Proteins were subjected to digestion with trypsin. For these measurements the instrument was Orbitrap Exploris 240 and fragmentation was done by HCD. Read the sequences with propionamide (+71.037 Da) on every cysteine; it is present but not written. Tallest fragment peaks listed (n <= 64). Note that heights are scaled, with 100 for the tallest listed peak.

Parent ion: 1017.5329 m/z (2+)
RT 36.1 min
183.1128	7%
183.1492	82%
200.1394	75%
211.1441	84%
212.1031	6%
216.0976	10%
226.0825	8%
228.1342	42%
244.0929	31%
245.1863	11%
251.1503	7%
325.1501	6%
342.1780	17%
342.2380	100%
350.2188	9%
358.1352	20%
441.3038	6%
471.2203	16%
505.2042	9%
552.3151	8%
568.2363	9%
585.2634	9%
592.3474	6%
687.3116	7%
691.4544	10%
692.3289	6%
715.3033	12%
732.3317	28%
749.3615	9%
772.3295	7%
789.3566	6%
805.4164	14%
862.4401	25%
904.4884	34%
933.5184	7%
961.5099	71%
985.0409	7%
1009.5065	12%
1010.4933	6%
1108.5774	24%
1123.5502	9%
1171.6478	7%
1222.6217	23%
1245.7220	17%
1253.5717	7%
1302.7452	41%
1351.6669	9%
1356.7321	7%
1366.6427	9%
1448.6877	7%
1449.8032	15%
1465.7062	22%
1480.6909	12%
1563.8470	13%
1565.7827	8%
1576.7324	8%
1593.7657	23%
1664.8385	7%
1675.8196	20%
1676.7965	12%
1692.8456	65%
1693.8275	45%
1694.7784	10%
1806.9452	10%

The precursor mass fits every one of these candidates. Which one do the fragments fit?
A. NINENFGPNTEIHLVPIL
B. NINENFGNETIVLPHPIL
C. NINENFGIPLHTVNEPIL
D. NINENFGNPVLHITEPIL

Candidate A: NINENFGPNTEIHLVPIL. A count of matched b and y ions gives 18 for A, 14 for B, 14 for C and 14 for D.

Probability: 99%
Explained peaks: internal PI-CO = 183.15 | a2 = 200.14 | internal PI = 211.14 | internal PN = 212.10 | internal NT = 216.10 | internal NE-H2O = 226.08 | b2 = 228.13 | internal NE = 244.09 | y2 = 245.19 | internal IH = 251.15 | b3-NH3 = 325.15 | b3 = 342.18 | y3 = 342.24 | internal HLV = 350.22 | internal NEN = 358.14 | y4 = 441.30 | b4 = 471.22 | internal NENF = 505.20 | b5-NH3 = 568.24 | b5 = 585.26 | y6 = 691.45 | b6-NH3 = 715.30 | b6 = 732.33 | b7-NH3 = 772.33 | b7 = 789.36 | y11 = 1245.72 | y12 = 1302.75 | y13 = 1449.80 | b13 = 1480.69 | y14 = 1563.85 | a14 = 1565.78 | b14-NH3 = 1576.73 | b14 = 1593.77 | a15 = 1664.84 | b15-NH3 = 1675.82 | b15 = 1692.85 | y16 = 1806.95